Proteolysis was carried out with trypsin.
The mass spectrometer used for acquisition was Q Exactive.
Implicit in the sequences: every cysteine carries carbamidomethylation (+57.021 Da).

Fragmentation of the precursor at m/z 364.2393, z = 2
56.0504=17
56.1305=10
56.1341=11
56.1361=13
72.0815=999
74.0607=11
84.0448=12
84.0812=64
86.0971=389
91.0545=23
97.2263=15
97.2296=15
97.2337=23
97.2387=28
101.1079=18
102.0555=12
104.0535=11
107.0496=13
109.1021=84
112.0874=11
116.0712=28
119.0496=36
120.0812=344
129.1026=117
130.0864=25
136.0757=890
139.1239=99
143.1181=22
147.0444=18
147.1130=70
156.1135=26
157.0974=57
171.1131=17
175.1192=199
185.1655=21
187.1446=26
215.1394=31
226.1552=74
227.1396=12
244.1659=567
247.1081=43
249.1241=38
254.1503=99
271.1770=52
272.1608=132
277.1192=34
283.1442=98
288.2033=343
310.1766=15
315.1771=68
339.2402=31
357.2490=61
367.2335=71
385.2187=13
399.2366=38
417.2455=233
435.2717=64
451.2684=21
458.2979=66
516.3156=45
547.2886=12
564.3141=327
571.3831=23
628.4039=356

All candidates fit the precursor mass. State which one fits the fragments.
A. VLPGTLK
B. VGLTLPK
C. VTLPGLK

B, VGLTLPK.

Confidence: near certain
Fragment assignments:
| m/z | ion |
|---|---|
| 72.0815 | imm. V |
| 74.0607 | imm. T |
| 84.0812 | imm. K-NH3 |
| 86.0971 | imm. L/I |
| 101.1079 | imm. K |
| 129.1026 | a2+ |
| 130.0864 | y1-NH3+ |
| 143.1181 | internal GL-CO |
| 147.1130 | y1+ |
| 157.0974 | b2+ |
| 171.1131 | internal GL |
| 187.1446 | internal LT-CO |
| 215.1394 | internal LT |
| 226.1552 | y2-H2O+ |
| 227.1396 | y2-NH3+ |
| 244.1659 | y2+ |
| 254.1503 | internal GLT-H2O |
| 272.1608 | internal GLT |
| 339.2402 | y3-H2O+ |
| 357.2490 | y3+ |
| 458.2979 | y4+ |
| 571.3831 | y5+ |
| 628.4039 | y6+ |